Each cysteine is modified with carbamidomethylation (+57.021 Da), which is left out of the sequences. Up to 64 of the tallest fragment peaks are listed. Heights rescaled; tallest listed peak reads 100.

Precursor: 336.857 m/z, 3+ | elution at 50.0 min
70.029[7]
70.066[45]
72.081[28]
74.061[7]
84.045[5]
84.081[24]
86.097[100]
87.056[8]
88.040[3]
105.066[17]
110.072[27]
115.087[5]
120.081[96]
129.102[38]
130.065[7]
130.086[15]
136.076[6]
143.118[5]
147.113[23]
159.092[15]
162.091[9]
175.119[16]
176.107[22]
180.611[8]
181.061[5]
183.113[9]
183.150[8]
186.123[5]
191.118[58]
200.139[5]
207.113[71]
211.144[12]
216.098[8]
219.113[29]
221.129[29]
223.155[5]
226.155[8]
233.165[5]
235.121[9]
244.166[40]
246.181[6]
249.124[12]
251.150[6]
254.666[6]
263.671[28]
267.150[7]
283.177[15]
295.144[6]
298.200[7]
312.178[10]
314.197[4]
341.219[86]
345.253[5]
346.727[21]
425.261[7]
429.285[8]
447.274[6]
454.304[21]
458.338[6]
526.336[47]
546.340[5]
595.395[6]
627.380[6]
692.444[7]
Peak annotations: 147.113: y(1), 74.061: y(1)²⁺, 244.166: y(2), 429.285: y(4), 526.336: y(5), 263.671: y(5)²⁺, 627.380: y(6), 314.197: y(6)²⁺, 129.102: y(1)-H2O, 130.086: y(1)-NH3, 226.155: y(2)-H2O, 207.113: a(2), 283.177: internal PGK, 70.066: imm. P, 84.081: imm. K-NH3, 120.081: imm. F
Rank 1: SFFTPGKPK [99%]
Chemical formula: C49H73N11O12 | Explained intensity: 40% | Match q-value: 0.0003 | Species: Homo sapiens | Precursor neutral mass: 1007.549 Da

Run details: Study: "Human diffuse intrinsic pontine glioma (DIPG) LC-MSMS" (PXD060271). Sampled organism(s): Homo sapiens. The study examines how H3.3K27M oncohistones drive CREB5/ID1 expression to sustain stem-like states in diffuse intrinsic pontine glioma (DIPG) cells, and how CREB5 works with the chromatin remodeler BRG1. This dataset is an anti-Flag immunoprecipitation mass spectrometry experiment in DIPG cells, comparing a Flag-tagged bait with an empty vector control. Sample details: material: cells; extract: anti-Flag immunoprecipitation. The protease here was trypsin. Mass spectrometer Q Exactive HF, fragmentation HCD.